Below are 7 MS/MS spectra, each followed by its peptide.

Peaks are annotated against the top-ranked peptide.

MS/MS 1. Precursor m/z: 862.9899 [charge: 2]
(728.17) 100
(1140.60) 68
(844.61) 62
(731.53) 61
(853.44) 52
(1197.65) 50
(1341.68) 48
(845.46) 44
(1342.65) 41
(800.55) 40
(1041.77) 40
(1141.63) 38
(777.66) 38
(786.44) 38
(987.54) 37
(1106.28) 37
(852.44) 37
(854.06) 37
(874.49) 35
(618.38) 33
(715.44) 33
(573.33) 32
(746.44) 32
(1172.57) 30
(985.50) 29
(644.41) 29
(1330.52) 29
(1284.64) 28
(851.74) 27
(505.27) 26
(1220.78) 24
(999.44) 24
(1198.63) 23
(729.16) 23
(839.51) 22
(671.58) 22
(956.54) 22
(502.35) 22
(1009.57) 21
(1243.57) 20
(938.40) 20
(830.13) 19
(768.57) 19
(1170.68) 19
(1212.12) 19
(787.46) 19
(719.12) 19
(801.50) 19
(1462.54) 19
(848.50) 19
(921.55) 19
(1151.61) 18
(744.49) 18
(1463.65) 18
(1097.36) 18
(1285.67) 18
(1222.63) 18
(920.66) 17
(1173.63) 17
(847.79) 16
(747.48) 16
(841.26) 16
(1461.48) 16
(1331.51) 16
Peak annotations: y4 = 502.35, y5 +A = 573.33, y6 +A = 644.41, y7 +A = 715.44, y8 +A = 786.44, y10 +GL = 956.54, y12 +PS = 1140.60, y13 +G = 1197.65, y14 +S = 1284.64, y15 +G = 1341.68, y15^2 = 671.58, y16^2 +I = 728.17, y17^2 +V = 777.66, b11 = 938.40, b12 +A = 1009.57, b14 +AA = 1151.61, b15 +A = 1222.63, precursor-18^2 = 853.44, y8 13C = 787.46, y12 13C = 1141.63, y13 13C = 1198.63, y14 13C = 1285.67, y15 13C = 1342.65
Match: VAVIGSGPSGLAAAAQLNK isolated at M+1 (confidence 0.99)
Intensity explained: 42%; Cleavages seen: 12 of 18; Residues whose order the peaks leave open: V1-A2, P8-S9, G10-L11, Q16-K19

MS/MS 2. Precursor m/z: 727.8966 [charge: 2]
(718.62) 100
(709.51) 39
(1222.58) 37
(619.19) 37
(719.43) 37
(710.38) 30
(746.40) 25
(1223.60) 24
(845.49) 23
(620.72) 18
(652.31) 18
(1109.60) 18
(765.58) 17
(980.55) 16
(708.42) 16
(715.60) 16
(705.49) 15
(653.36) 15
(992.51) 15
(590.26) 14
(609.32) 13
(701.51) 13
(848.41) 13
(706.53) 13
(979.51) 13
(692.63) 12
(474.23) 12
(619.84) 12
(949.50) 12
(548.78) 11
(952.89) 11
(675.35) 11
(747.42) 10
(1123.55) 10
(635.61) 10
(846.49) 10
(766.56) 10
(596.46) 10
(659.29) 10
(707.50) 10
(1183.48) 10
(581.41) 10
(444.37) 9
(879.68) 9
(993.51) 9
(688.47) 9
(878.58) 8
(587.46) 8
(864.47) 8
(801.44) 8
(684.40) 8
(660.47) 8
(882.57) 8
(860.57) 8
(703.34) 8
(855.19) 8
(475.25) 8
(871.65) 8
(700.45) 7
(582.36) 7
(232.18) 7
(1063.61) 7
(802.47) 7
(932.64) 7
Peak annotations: y2 +GR = 232.18, y4 +LV = 444.37, y6 +SQ = 659.29, y7 +S = 746.40, y8 +V = 845.49, y10 +AF = 1063.61, y11^2 +Q = 596.46, b5 = 609.32, b6 +V = 708.42, b8 +SS = 882.57, b10 +QL = 1123.55, b11 +V = 1222.58, b8-18 = 864.47, y9 or b9-18 = 992.51, precursor-18^2 = 718.62, y7 13C = 747.42, y8 13C = 846.49, b11 13C = 1223.60
Match: YVQAFVSSQLVGR isolated at M+1 (confidence 0.99)
Intensity explained: 36%; Cleavages seen: 9 of 12; Residues whose order the peaks leave open: Y1-V2, A4-F5, G12-R13

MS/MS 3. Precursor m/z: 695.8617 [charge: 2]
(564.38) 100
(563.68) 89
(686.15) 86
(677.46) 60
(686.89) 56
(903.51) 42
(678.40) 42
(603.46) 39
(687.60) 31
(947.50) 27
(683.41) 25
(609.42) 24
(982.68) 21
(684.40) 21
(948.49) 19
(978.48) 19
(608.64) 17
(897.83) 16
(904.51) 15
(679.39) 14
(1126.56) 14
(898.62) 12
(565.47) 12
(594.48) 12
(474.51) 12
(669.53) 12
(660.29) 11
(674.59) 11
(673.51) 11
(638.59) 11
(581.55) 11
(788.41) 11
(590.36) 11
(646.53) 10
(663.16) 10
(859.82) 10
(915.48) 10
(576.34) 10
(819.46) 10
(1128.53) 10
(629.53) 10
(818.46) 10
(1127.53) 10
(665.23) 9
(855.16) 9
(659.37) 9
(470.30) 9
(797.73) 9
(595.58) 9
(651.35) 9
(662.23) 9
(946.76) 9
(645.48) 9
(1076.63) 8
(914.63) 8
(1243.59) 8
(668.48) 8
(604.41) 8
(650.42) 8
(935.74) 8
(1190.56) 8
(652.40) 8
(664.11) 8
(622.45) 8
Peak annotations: y5 = 576.34, y7 +IE = 818.46, y8 +E = 947.50, y8^2 = 474.51, y9 +E = 1076.63, y10^2 +E = 603.46, b10 = 1128.53, b11 +D = 1243.59, b11^2 = 622.45, precursor-18^2 = 686.15, y8 13C = 948.49
Match: ALEEEIESKVDK isolated at M+1 (confidence 0.99)
Intensity explained: 20%; Cleavages seen: 7 of 11; Residues whose order the peaks leave open: A1-L2, I6-E7, S8-V10

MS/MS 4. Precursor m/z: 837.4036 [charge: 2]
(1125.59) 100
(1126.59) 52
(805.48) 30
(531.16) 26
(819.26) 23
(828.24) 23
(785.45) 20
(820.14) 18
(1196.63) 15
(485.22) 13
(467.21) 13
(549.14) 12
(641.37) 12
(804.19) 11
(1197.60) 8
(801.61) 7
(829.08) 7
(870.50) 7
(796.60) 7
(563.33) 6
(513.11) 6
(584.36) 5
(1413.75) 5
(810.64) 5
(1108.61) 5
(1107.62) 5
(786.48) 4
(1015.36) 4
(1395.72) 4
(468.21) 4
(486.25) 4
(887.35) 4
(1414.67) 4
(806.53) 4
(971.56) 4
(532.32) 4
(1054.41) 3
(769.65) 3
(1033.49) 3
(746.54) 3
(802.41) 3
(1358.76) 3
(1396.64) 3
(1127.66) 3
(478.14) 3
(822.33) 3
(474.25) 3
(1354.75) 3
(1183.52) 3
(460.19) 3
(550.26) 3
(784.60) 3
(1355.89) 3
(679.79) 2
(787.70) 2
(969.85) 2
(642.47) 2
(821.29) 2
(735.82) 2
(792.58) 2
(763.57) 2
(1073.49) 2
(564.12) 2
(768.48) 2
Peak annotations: y5 = 584.36, y6 +G = 641.37, y8 +TQ = 870.50, y9 +T = 971.56, y11 +PG = 1125.59, y11^2 = 563.33, y12 +A = 1196.63, y14 +GT = 1354.75, b5 = 478.14, b6 +A = 549.14, b9 +PGT = 804.19, b11 +TQ = 1033.49, b15 = 1413.75, y11-18 = 1107.62, y11-17 = 1108.61, b5-18 = 460.19, b6-18 = 531.16, b10-18 = 887.35, b11-18 = 1015.36, b12-17 = 1073.49, b15-18 = 1395.72, precursor-18^2 = 828.24, b6-18 13C = 532.32, b6 13C = 550.26, y6 13C = 642.47, y11 13C = 1126.59, y12 13C = 1197.60, y14 13C = 1355.89, b15 13C = 1414.67
Match: M(ox)GDGTAPGTTQGPLINK (confidence 0.90)
Intensity explained: 61%; Cleavages seen: 8 of 16; Residues whose order the peaks leave open: M1-D3, G4-T5, P7-G8, T10-Q11, P13-I15, N16-K17

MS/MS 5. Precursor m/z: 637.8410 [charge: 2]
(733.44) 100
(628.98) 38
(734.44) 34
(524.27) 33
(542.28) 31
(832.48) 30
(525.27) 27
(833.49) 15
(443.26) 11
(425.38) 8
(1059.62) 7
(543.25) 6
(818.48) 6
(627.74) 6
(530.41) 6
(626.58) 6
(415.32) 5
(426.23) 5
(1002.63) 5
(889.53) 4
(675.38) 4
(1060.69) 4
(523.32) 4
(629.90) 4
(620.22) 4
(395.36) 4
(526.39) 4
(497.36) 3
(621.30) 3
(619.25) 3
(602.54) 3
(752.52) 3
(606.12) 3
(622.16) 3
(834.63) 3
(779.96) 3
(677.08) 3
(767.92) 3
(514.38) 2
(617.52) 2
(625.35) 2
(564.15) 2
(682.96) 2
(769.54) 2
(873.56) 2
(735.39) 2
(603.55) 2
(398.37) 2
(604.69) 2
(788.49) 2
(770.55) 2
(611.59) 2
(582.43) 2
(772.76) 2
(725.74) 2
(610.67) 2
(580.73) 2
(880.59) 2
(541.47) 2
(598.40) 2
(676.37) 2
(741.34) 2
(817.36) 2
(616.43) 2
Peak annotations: y3 +GYR = 395.36, y5 +GA = 523.32, y7 +PL = 733.44, y8 +V = 832.48, y10 +GL = 1002.63, y11 +G = 1059.62, b5 = 443.26, b6 +V = 542.28, b8 +PL = 752.52, b10 +GA = 880.59, b5-18 = 425.38, b6-18 = 524.27, a5 = 415.32, a6 = 514.38, precursor-18^2 = 628.98, b6 13C = 543.25, y7 13C = 734.44, y8 13C = 833.49, y11 13C = 1060.69
Match: NTGGLVPLGAGYR (confidence 0.90)
Intensity explained: 69%; Cleavages seen: 6 of 12; Residues whose order the peaks leave open: N1-T2, G4-L5, P7-L8, G9-A10, G11-R13

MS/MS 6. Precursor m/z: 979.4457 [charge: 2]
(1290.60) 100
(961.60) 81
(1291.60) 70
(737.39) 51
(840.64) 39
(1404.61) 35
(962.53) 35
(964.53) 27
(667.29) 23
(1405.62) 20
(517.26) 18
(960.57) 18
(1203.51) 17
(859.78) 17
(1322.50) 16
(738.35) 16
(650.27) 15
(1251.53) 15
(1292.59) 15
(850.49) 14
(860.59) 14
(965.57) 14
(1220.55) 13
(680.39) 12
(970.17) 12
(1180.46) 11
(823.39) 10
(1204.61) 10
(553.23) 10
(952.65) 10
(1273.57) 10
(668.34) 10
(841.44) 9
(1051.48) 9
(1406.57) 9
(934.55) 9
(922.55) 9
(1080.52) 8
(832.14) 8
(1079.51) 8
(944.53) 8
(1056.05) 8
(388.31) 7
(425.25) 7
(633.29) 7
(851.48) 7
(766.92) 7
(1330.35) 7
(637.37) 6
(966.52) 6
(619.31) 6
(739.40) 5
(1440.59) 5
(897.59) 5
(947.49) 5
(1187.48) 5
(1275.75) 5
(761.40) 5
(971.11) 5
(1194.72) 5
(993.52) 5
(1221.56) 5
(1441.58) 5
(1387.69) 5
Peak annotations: y3 +NVR = 388.31, y4 +E = 517.26, y5 +Y = 680.39, y6 +G = 737.39, y7 +L = 850.49, y8 +N = 964.53, y11 +PND = 1290.60, y12 +N = 1404.61, y13^2 +Q = 766.92, y14^2 +F = 840.64, y15^2 +N = 897.59, b3 +YNF = 425.25, b4 +Q = 553.23, b5 +N = 667.29, b8 +PND = 993.52, b10 +NL = 1220.55, b12 +GY = 1440.59, y8-17 = 947.49, y11-17 = 1273.57, y12-17 = 1387.69, b5-17 = 650.27, b10-17 = 1203.51, precursor-18^2 = 970.17, b5 13C = 668.34, y6 13C = 738.35, y7 13C = 851.48, y8 13C = 965.57, b10-17 13C = 1204.61, b10 13C = 1221.56, y11 13C = 1291.60, y12 13C = 1405.62, b12 13C = 1441.58
Match: YNFQNPNDNLGYENVR isolated at M+1 (confidence 0.98)
Intensity explained: 61%; Cleavages seen: 11 of 15; Residues whose order the peaks leave open: P6-D8, N14-R16

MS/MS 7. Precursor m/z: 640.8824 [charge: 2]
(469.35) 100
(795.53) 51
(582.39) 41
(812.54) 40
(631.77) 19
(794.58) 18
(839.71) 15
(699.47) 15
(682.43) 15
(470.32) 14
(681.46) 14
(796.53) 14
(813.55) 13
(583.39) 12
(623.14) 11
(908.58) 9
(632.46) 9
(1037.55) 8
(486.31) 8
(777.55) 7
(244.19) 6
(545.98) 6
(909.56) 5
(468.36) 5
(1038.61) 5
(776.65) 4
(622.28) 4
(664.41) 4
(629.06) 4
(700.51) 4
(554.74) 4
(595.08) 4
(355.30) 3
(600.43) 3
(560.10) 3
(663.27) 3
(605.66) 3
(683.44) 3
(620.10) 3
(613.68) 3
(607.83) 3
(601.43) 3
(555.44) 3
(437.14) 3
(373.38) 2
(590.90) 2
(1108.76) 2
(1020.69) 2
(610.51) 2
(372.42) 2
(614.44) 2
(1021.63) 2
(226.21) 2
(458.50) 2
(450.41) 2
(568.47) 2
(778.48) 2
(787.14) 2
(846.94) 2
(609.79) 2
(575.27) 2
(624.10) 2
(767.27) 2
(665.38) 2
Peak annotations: y2 +PK = 244.19, y4 +PQ = 469.35, y5 +L = 582.39, y6 +V = 681.46, y7 +N = 795.53, y8 +L = 908.58, y10 +SL = 1108.76, b4 = 373.38, b5 +L = 486.31, b6 +N = 600.43, b7 +V = 699.47, b8 +L = 812.54, b9 +P = 909.56, b10 +Q = 1037.55, y2-18 = 226.21, y6-17 = 664.41, y7-18 = 777.55, b5-18 = 468.36, b7-17 = 682.43, b8-18 = 794.58, b10-17 = 1020.69, precursor-18^2 = 631.77, y4 13C = 470.32, y5 13C = 583.39, y6-17 13C = 665.38, b7-17 13C = 683.44, b7 13C = 700.51, y7 13C = 796.53, b8 13C = 813.55, b10 13C = 1038.61
Match: ATSLLNVLPQPK (confidence 0.99)
Intensity explained: 79%; Cleavages seen: 8 of 11; Residues whose order the peaks leave open: A1-T2, S3-L4, P11-K12

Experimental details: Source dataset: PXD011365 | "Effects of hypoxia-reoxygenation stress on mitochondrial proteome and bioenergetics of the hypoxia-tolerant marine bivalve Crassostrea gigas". Taxonomy: Magallana gigas. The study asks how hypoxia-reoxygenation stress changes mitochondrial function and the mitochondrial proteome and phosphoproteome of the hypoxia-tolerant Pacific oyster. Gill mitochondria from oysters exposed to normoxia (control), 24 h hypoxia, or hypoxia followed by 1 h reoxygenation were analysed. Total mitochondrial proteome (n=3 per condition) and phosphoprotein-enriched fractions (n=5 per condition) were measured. Conditions of this sample: material: gill mitochondria; extract: phosphoprotein-enriched mitochondrial proteins. Peptides were produced with trypsin as the protease. MS2 resolution: low (0.5 m/z tolerance).